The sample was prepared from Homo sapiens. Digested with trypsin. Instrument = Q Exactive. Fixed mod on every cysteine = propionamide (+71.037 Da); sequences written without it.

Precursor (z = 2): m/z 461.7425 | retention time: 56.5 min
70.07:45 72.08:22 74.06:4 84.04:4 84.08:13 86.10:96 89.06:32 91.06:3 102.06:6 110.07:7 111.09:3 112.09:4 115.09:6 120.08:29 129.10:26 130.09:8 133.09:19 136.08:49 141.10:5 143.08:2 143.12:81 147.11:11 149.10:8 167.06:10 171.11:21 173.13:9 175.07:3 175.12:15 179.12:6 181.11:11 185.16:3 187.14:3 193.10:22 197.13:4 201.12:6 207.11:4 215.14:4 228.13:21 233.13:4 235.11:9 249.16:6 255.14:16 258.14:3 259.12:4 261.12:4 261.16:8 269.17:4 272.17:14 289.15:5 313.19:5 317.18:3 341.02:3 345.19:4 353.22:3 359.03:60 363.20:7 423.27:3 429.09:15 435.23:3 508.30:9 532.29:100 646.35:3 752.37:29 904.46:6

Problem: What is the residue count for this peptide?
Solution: Residue count: 8.

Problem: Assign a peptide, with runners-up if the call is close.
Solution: GIGYPYPR
Estimated confidence: 99%

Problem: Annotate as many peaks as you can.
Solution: 70.07 -> immonium P | 86.10 -> immonium L/I | 112.09 -> immonium R-17 | 136.08 -> immonium Y | 143.12 -> a2 | 171.11 -> b2 | 175.12 -> y1 | 228.13 -> b3 | 233.13 -> internal YP-28 | 255.14 -> y2-17 | 261.12 -> internal YP | 272.17 -> y2 | 435.23 -> y3 | 532.29 -> y4 | 752.37 -> y6

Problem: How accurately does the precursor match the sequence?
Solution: Theoretical m/z 461.7427; mass error -0.4 ppm.

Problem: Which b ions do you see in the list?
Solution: b2 and b3.